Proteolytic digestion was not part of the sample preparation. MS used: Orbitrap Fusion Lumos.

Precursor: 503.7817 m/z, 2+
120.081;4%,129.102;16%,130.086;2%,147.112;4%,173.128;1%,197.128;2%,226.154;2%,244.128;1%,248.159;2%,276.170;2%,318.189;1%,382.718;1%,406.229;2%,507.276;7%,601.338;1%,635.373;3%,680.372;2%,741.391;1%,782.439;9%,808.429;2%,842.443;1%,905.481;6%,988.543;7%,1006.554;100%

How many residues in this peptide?
A total of 9 residues.

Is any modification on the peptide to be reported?
Affirmative: cyclisation to pyroglutamate on the N-terminus.

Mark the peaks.
y1 at 147.11; y2 at 248.16; y4 at 406.23; y5 at 507.28; y6 at 635.37; y6++ at 318.19; y7 at 782.44; b5 at 601.34; y1-H2O at 129.10; y1-NH3 at 130.09; y7-H2O++ at 382.72; b7-H2O at 741.39; b8-H2O at 842.44; a2 at 197.13; precursor at 1006.55; imm(F) at 120.08

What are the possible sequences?
1. [-17.0265]-QIFKTSATK (0.99)

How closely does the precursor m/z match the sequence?
m/z calculated: 503.7820. Resulting error: -0.6 ppm.

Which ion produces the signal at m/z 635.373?
m/z 635.373, ion y6, the last 6 residues (KTSATK), charge 1+.